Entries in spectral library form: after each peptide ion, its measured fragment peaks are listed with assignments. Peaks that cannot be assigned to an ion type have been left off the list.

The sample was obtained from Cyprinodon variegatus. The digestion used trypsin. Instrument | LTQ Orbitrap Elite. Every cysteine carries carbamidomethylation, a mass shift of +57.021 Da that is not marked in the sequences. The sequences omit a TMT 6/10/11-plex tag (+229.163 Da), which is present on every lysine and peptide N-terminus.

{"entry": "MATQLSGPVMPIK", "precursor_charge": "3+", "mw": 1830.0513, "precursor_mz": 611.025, "m_z": [586.411, 230.170, 376.276, 661.354, 489.359, 918.488, 533.294, 774.436, 861.467, 515.280, 717.450, 432.247, 633.357, 361.211, 843.454, 900.483, 104.053, 293.710, 333.217, 643.339, 746.442, 101.071], "rel": [100, 93, 77, 58, 46, 41, 22, 19, 19, 16, 14, 13, 13, 11, 9, 8, 7, 6, 6, 5, 4, 4], "annotation": ["y3", "intact tag", "y1", "b4", "y2", "b7", "b3", "b5", "b6", "b3-H2O", "y4", "b2", "a4", "b1", "b6-H2O", "b7-H2O", "M immonium", "y3 2+", "a1", "b4-H2O", "a5", "Q immonium"]}
Confidence: very high, 99%